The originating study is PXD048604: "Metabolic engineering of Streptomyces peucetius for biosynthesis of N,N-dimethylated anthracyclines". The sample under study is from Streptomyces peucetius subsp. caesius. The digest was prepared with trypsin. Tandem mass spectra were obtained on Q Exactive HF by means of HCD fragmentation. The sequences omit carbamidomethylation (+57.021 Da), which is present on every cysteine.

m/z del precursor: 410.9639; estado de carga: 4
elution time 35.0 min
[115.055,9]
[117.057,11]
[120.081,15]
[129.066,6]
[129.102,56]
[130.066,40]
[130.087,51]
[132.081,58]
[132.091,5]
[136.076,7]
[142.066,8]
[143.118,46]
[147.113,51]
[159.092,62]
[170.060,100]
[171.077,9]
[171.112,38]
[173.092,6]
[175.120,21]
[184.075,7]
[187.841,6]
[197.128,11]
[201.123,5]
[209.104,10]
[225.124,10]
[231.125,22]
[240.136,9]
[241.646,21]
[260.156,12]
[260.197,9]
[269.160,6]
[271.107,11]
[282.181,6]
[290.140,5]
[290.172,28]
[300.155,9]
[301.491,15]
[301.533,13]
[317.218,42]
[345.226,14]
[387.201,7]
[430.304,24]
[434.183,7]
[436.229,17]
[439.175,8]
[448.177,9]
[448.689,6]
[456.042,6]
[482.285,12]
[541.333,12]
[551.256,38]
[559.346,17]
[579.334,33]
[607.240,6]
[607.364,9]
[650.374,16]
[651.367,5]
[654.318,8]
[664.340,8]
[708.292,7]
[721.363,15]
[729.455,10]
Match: WTDDEKHAVELGLK (good, 90%)
Calculated mass: 1639.8206 Da | Explained intensity: 30% | Bond coverage: 6 of 13 | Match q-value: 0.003 | Species: Streptomyces peucetius | Precursor neutral mass: 1639.826 Da | Order taken from the database: W1-H7, A8-V9
What each peak is: 159.092 (Imm-W), 129.102 (y1-H2O), 130.087 (y1-NH3), 147.113 (y1), 317.218 (y3), 430.304 (y4), 559.346 (y5), 541.333 (y5-H2O), 729.455 (y7), 300.155 (internal-AVE), 260.197 (y2)